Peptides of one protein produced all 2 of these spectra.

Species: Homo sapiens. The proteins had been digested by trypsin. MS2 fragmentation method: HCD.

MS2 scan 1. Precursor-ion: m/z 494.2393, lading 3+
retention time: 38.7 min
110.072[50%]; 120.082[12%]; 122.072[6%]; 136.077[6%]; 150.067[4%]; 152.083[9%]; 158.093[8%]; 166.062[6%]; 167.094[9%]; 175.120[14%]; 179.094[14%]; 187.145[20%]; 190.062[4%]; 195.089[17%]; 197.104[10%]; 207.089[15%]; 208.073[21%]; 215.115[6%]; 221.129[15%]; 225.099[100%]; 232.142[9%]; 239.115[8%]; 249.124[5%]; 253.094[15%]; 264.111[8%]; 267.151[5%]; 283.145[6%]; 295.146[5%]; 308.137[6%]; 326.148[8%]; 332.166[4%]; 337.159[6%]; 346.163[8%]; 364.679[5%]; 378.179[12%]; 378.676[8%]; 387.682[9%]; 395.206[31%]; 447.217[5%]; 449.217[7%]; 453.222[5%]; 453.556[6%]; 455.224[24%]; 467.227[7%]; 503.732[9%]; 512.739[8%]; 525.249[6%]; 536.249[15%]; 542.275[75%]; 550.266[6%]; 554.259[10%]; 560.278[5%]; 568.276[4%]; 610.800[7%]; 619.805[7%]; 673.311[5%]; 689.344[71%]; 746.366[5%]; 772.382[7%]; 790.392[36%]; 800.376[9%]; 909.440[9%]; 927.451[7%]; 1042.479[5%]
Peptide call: SHTLN(+0.98)HTFFYGR
Match probability: 99%
Assignments: 110.072 is Imm-H; 120.082 is Imm-F; 136.077 is Imm-Y; 158.093 is y1-NH3; 175.120 is y1; 197.104 is a2; 207.089 is b2-H2O; 215.115 is y2-NH3; 221.129 is internal-TF-CO; 225.099 is b2; 232.142 is y2; 239.115 is internal-HT; 249.124 is internal-TF; 253.094 is internal-N(+0.98)H; 267.151 is internal-FF-CO; 295.146 is internal-FF; 308.137 is b3-H2O; 326.148 is b3; 337.159 is b6-H2O^2+; 346.163 is b6^2+; 378.179 is y3-NH3; 387.682 is b7-H2O^2+; 395.206 is y3; 455.224 is y7-H2O^2+; 467.227 is internal-HTLN(+0.98); 512.739 is y8-H2O^2+; 525.249 is y4-NH3; 536.249 is b5-H2O; 542.275 is y4; 554.259 is b5; 619.805 is y10-H2O^2+; 673.311 is b6-H2O; 689.344 is y5; 772.382 is y6-H2O; 790.392 is y6; 909.440 is y7-H2O; 927.451 is y7; 1042.479 is y8

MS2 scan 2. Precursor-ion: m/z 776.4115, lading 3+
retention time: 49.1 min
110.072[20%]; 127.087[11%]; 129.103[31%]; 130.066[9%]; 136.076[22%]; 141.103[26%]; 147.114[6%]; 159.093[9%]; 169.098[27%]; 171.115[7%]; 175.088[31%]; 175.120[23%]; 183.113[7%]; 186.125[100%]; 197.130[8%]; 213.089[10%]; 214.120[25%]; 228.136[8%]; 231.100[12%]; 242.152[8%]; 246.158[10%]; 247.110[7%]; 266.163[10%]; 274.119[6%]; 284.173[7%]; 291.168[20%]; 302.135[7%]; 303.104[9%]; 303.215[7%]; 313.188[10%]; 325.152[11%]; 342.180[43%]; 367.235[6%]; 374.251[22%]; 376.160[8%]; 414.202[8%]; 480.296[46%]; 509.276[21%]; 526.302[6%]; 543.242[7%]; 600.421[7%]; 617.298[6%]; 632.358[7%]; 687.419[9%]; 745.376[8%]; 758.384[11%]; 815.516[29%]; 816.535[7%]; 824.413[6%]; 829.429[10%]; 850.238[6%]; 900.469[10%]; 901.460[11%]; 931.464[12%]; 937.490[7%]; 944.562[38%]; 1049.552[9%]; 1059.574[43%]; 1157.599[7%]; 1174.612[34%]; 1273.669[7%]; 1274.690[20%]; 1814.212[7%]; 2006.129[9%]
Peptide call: NVQLAVTEAQVDDEGGTLIARK
Match probability: 99%
Assignments: 129.103 is y1-H2O; 147.114 is y1; 171.115 is internal-AV; 186.125 is a2; 213.089 is internal-TE-H2O; 214.120 is b2; 228.136 is internal-VQ; 231.100 is internal-TE; 242.152 is internal-QL; 302.135 is internal-TEA; 303.215 is y2; 313.188 is internal-QLA; 325.152 is b3-NH3; 342.180 is b3; 374.251 is y3; 414.202 is internal-AQVD; 509.276 is b5-NH3; 526.302 is b5; 600.421 is y5; 815.516 is y8; 901.460 is y17^2+; 944.562 is y9; 1059.574 is y10; 1157.599 is y11-NH3; 1174.612 is y11; 1273.669 is y12

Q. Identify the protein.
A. Zinc finger FYVE domain-containing protein 1 (ZFYVE1, Q9HBF4).

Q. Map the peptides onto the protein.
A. SHTLNHTFFYGR (194-205), NVQLAVTEAQVDDEGGTLIARK (659-680).

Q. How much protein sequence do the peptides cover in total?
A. 34 of 777 residues, which is 4%.